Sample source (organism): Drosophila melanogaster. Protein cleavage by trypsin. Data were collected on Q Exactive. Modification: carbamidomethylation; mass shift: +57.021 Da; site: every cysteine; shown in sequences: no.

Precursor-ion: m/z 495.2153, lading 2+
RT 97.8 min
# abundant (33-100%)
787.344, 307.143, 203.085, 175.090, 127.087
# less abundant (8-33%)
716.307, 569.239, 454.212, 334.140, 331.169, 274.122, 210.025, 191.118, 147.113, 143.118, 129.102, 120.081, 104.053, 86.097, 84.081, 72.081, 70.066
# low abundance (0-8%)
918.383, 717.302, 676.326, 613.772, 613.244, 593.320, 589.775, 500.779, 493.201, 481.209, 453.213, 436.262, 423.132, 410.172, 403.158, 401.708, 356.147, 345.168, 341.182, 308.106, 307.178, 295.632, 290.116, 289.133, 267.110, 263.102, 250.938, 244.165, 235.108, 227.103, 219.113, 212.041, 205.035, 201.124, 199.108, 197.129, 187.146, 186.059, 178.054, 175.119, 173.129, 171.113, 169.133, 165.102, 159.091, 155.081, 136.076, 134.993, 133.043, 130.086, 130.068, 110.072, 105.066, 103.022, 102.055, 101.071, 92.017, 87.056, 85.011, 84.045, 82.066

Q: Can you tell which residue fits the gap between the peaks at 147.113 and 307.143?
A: That is a gap of 160.030, so it matches cysteine (C) with carbamidomethylation (residue mass 160.031).

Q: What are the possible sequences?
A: AMAFDFCK
Match probability: 0.99

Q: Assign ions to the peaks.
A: 147.11 is y1, 307.14 is y2, 454.21 is y3, 569.24 is y4, 716.31 is y5, 787.34 is y6, 918.38 is y7, 203.09 is b2, 274.12 is b3, 129.10 is y1-H2O, 130.09 is y1-NH3, 289.13 is y2-H2O, 290.12 is y2-NH3, 175.09 is a2, 191.12 is internal AF-CO, 219.11 is internal AF, 235.11 is internal FD-CO, 263.10 is internal FD, 308.11 is internal FC, 334.14 is internal AFD, 410.17 is internal FDF, 423.13 is internal DFC, 481.21 is internal AFDF, 84.08 is immonium K-NH3, 104.05 is immonium M, 120.08 is immonium F, 133.04 is immonium C(cam)

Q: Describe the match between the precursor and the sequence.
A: The calculated m/z is 495.2146, so the error is +1.4 ppm.